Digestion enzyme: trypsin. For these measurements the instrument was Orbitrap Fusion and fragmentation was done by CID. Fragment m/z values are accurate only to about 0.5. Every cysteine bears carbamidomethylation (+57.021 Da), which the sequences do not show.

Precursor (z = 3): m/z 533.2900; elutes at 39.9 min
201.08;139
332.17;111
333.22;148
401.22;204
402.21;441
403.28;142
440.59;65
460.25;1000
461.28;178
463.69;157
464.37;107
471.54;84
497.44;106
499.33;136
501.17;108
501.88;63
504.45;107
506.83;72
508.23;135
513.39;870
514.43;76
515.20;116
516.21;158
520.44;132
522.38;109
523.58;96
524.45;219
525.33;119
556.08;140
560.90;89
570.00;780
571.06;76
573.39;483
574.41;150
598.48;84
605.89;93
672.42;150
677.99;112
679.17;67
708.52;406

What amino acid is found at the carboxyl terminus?
Arginine, i.e. R.

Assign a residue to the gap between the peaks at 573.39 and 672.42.
The step is 99.03; valine (V) has residue mass 99.07 and matches it.

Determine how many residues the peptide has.
Residues: 13.

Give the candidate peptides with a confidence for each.
- AKRDYYEVLGVER (prob. 99%)

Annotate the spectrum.
y7^2 401.22 | y4 460.25 | y4 isotope 461.28 | b7^2 463.69 | b8-H2O^2 504.45 | b8^2 513.39 | b9^2 570.00 | y5 573.39 | y5 isotope 574.41 | b10^2 598.48 | y6 672.42